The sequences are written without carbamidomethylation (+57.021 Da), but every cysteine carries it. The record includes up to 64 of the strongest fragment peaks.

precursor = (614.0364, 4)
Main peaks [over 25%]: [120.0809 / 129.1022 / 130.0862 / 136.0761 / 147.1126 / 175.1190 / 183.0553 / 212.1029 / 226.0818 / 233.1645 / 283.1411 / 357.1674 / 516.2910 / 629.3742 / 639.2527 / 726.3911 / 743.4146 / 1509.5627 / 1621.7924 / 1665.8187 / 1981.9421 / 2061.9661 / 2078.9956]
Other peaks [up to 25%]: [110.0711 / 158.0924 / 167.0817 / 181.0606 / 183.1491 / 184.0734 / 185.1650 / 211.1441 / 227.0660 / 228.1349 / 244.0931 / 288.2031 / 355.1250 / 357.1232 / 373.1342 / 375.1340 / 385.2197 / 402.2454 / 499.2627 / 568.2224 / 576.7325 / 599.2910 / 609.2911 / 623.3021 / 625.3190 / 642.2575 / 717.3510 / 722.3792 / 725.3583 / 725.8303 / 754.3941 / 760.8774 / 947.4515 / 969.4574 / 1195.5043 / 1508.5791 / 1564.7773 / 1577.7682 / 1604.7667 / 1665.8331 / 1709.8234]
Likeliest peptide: QDMPNAMTAAELTNALNLNNLR with a calcium ion in place of two protons (+37.947 Da) (unlocalised) (high, 90%)
Source protein: ADP-ribosylation factor (LOC118271968, A0A2H1VE15) | Neutral mass: 2452.116 Da
What each peak is: y1 (175.1190), y2 (288.2031), y3 (402.2454), y4 (516.2910), y5 (629.3742), y6 (743.4146), y14 (1564.7773), y15 (1665.8187), y18 (1981.9421), y19 (2078.9956), b2 (244.0931), b3 (375.1340), y1-NH3 (158.0924), y3-NH3 (385.2197), y4-NH3 (499.2627), y6-NH3 (726.3911), y19-NH3 (2061.9661), b2-H2O (226.0818), b2-NH3 (227.0660), b3-H2O (357.1232), b5-H2O (568.2224), b6-H2O (639.2527), b14-H2O (1508.5791), b14-NH3 (1509.5627), int. PN (212.1029), int. LN (228.1349), int. PNA (283.1411)

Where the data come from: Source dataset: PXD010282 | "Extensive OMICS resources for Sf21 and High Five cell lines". The study's record names Spodoptera frugiperda and Trichoplusia ni. Sample conditions: strain: Sf21; material: cells; extract: tryptic peptides, high pH reversed-phase prefractionated; method: MaxQuant Andromeda peak list, HCD FTMS. Cleavage enzyme: trypsin. These are deconvoluted peaks, so an ion of higher charge, the precursor included, can appear at its 1+ m/z.